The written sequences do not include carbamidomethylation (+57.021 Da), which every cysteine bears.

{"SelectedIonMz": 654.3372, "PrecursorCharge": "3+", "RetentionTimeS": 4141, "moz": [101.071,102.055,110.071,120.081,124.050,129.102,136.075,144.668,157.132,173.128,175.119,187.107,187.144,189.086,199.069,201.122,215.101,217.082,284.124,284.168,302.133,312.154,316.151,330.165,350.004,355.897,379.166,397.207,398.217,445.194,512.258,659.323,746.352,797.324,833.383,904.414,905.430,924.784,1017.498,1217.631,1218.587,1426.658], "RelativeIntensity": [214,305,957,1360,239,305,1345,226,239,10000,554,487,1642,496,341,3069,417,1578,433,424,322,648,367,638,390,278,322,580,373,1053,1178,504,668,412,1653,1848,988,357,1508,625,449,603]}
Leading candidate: SLDTIDVSIIASSFGGGGHK
P(correct): 99%
Molecular formula: C85H137N23O30 | Calculated monoisotopic mass: 1959.9902 Da | Precursor mass error: -0.2 ppm | Share of listed intensity explained: 73% | Bonds covered: 11 of 19 | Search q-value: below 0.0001 | Observed mass: 1959.990 Da | Order not fixed by the main ion series: S1-L2, T4-V7, S8-I9, H19-K20
Peak assignments:
- y_2 +HK, 284.168
- y_4 +GG, 398.217
- y_6 +GG, 512.258
- y_7 +F, 659.323
- y_7 2+, 330.165
- y_8 +S, 746.352
- y_9 +S, 833.383
- y_10 +A, 904.414
- y_11 +I, 1017.498
- y_13 +SI, 1217.631
- b_2 +SL, 201.122
- b_3 +D, 316.151
- y_1-H2O, 129.102
- a_2, 173.128
- int VS, 187.107
- int DT-CO, 189.086
- int DT-H2O, 199.069
- int DV, 215.101
- int DT, 217.082
- int DVS-H2O, 284.124
- int DVS, 302.133
- Imm-H, 110.071
- Imm-F, 120.081

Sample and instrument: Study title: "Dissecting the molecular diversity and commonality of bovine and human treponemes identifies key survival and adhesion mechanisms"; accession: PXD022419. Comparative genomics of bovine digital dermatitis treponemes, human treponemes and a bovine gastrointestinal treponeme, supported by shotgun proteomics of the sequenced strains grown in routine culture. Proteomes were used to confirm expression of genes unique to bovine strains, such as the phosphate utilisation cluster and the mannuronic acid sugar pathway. The sample: material: cell pellet. Digestion of the proteins employed trypsin. The instrument in this experiment was Q Exactive.